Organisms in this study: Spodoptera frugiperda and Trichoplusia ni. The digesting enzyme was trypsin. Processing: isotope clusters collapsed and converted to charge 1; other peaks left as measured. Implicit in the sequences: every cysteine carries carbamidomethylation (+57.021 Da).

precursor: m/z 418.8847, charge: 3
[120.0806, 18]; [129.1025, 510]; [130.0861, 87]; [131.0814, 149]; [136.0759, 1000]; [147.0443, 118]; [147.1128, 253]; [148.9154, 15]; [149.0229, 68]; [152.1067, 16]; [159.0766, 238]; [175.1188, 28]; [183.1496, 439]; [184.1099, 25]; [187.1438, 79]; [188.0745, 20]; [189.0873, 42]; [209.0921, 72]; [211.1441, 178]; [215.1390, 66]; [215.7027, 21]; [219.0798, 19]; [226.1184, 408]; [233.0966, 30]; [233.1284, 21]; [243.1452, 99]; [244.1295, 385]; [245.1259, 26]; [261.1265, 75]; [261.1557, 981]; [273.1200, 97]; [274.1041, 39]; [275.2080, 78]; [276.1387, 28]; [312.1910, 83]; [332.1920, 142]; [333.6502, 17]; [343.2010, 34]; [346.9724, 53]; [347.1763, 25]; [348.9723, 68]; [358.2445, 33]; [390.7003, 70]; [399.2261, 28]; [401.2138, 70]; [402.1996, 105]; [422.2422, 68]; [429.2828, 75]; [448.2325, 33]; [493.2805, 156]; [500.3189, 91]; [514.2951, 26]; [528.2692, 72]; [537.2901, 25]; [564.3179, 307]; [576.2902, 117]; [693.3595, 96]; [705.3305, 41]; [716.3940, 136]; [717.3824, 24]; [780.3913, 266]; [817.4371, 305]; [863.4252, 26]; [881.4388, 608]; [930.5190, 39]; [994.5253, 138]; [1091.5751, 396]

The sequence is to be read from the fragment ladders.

The neutral mass is 1253.632 Da for the 3+ precursor at m/z 418.8847.

y ladder, starting at 19.018 for water plus a proton, read from the C-terminus:
y1 147.1128: +128.0950 = K
y2 275.2080: +128.0952 = K
y3 422.2422: +147.0342 = M(+15.99)
y4 493.2805: +71.0383 = A
y5 564.3179: +71.0374 = A
y6 693.3595: +129.0416 = E
y7 780.3913: +87.0318 = S
y8 881.4388: +101.0475 = T
y9 994.5253: +113.0865 = L/I
y10 1091.5751: +97.0498 = P
Between the last y ion and the whole peptide (MH+): 163.06 = Y

Record: peptide YPLTSEAAM[Oxidation]KK, matched; mass 1253.633 Da, calculated. Telling L from I takes more than these masses.

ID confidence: 0.99
Peak assignments: {"129.10": "y1-H2O", "130.09": "y1-NH3", "136.08": "imm(Y)", "147.11": "y1", "233.13": "a2", "261.13": "b2", "275.21": "y2", "312.19": "internal PLT", "347.18": "internal AM[Oxidation]K", "358.24": "y3-CH4SO", "390.70": "y7 2+", "399.23": "internal PLTS", "422.24": "y3", "429.28": "y4-CH4SO", "493.28": "y4", "500.32": "y5-CH4SO", "528.27": "internal PLTSE", "537.29": "y10-H2O 2+", "564.32": "y5", "693.36": "y6", "716.39": "y7-CH4SO", "780.39": "y7", "817.44": "y8-CH4SO", "863.43": "y8-H2O", "881.44": "y8", "930.52": "y9-CH4SO", "994.53": "y9", "1091.58": "y10"}